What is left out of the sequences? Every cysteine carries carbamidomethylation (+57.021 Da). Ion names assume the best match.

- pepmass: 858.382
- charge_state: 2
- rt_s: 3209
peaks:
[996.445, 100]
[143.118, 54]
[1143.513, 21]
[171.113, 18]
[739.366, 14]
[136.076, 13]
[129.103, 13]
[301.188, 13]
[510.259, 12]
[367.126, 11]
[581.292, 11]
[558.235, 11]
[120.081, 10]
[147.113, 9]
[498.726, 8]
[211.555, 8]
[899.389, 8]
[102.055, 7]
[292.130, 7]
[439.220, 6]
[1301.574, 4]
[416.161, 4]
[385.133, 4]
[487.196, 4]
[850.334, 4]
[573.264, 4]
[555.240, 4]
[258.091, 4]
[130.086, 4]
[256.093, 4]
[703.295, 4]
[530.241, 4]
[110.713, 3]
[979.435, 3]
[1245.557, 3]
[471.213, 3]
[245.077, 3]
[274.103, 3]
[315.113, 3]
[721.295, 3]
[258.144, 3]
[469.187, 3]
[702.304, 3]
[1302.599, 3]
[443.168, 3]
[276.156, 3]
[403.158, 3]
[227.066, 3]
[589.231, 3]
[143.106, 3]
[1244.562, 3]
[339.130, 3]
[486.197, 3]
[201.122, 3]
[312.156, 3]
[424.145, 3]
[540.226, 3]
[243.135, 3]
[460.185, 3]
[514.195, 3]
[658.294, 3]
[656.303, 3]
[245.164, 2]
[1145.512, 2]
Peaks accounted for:
mz,ion
147.113,y1
276.156,y2
439.220,y3
510.259,y4
581.292,y5
739.366,y7
899.389,y8
996.445,y9
498.726,y9²⁺
1143.513,y10
1244.562,y11
1301.574,y12
171.113,b2
129.103,y1-H2O
130.086,y1-NH3
258.144,y2-H2O
555.240,b6-H2O
702.304,b7-H2O
143.118,a2
227.066,internal ED-H2O
243.135,internal IE
245.077,internal ED
256.093,internal DGT-H2O
258.091,internal PC
274.103,internal DGT
315.113,internal PCG
416.161,internal PCGT
487.196,internal PCGTA
558.235,internal PCGTAA
102.055,E immonium
120.081,F immonium
136.076,Y immonium
1245.557,y11 M+1
Best candidate: GIEDGTFPCGTAAYEK (99%)
Mods: only the fixed ones | Molecular formula: C74H110N18O27S | Monoisotopic mass: 1714.7509 Da | Matched intensity: 76% | Cleavages seen: 12 of 15 | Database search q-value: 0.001 | Protein: Pyruvate:ferredoxin oxidoreductase (pfo, Q183B6) | Taxon: Clostridioides difficile | Measured neutral mass: 1714.749 Da | Specificity: one end was not made by the enzyme

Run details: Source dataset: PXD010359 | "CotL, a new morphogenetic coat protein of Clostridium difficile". The sample was obtained from Clostridioides difficile 630. Sample conditions: strain: 630; material: spores; extract: total spore proteins, urea 8 M. The proteins had been digested by trypsin. Spectra were acquired by HCD fragmentation; the instrument was Q Exactive HF.